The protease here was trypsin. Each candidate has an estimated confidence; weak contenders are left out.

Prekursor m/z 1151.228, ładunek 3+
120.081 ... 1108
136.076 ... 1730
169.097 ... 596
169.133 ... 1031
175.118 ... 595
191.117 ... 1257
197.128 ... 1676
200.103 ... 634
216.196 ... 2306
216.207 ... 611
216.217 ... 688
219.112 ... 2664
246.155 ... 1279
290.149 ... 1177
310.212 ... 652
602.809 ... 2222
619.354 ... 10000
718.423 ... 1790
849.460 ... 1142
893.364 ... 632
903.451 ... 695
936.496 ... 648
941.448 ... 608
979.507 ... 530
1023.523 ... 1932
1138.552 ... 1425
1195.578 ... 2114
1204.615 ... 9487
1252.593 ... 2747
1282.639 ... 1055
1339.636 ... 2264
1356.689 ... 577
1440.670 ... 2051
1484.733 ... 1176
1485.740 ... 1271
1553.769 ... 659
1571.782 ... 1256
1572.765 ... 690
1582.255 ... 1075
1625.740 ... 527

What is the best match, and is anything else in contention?
AFAPVIFDATHSVQSPASGGATSGGDSSMVPYLAR
Reliability: 0.99

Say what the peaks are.
120.081	immonium F
136.076	immonium Y
169.097	int AP
169.133	int PV-CO
175.118	y1
191.117	a2
197.128	int PV
219.112	b2
246.155	y2
290.149	b3
310.212	int PVI
619.354	y5
718.423	y6
849.460	y7
936.496	y8
1023.523	y9
1138.552	y10
1195.578	y11
1252.593	y12
1339.636	y13
1356.689	b13
1440.670	y14
1553.769	b15-H2O
1571.782	b15
1572.765	y32-H2O++
1625.740	y17

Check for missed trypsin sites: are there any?
No site was missed.

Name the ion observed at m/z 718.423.
The peak at m/z 718.423 is assigned to y6, which represents the last 6 residues (VPYLAR), charge 1+.

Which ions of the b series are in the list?
b2, b3, b13 and b15.

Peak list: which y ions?
y1, y2, y5, y6, y7, y8, y9, y10, y11, y12, y13, y14 and y17.